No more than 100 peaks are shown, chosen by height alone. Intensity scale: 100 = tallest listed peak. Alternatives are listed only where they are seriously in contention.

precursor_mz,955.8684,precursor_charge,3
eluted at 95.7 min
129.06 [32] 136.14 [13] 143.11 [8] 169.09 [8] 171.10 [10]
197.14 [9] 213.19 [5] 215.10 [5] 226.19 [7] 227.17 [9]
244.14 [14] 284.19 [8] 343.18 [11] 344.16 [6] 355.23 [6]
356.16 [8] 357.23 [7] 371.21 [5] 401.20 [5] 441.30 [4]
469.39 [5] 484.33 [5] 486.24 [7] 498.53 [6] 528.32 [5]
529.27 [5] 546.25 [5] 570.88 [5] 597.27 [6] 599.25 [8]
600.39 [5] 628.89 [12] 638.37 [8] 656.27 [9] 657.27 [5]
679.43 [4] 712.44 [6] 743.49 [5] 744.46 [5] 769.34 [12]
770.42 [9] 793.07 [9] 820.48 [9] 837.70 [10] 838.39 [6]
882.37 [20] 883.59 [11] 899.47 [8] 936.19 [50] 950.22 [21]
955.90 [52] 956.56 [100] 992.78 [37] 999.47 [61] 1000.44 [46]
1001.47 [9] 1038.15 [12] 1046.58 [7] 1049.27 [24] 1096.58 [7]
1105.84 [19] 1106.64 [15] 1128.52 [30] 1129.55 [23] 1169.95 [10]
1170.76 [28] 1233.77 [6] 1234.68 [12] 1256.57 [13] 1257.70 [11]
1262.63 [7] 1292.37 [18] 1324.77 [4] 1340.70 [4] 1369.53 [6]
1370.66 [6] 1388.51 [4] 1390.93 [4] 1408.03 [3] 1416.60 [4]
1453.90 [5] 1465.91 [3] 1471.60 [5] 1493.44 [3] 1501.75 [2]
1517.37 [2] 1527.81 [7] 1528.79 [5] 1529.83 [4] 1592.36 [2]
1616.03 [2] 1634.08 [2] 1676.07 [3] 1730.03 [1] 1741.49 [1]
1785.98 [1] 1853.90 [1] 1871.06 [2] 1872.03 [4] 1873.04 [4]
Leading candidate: GLLDKELILPVFGTLKEPGTNTWPAR [confident, 99%]
Elemental formula: C133H213N33O37
Neutral mass: 2864.583 Da
Order taken from the database: G1-L2, P10-V11, G13-L15, P18-T20, N21-T22, P24-R26
What each peak is: 343.18 y3, 529.27 y4, 744.46 y6, 999.47 y9, 1128.52 y10, 1256.57 y11, 628.89 y11++, 1527.81 y14, 837.70 y15++, 1871.06 y17, 936.19 y17++, 992.78 y18++, 1049.27 y19++, 1105.84 y20++, 1169.95 y21++, 1234.68 y22++, 899.47 y24+++, 171.10 b2, 284.19 b3, 656.27 b6, 769.34 b7, 882.37 b8, 498.53 b9++, 1262.63 b23++, 1853.90 y17-NH3, 1096.58 y20-H2O++, 638.37 b6-H2O, 143.11 a2, 371.21 a4, 1000.44 y9 iso1, 1129.55 y10 iso1, 1257.70 y11 iso1, 1528.79 y14 iso1

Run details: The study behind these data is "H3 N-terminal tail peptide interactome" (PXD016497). The sample was obtained from Xenopus laevis. Sample conditions: material: egg extract; extract: biotinylated H3.3 N-terminal tail peptide pull-down, streptavidin beads. Digested with trypsin. Acquisition details: instrument Orbitrap Fusion, fragmentation HCD. Expect fragment mass errors of up to 0.5 m/z.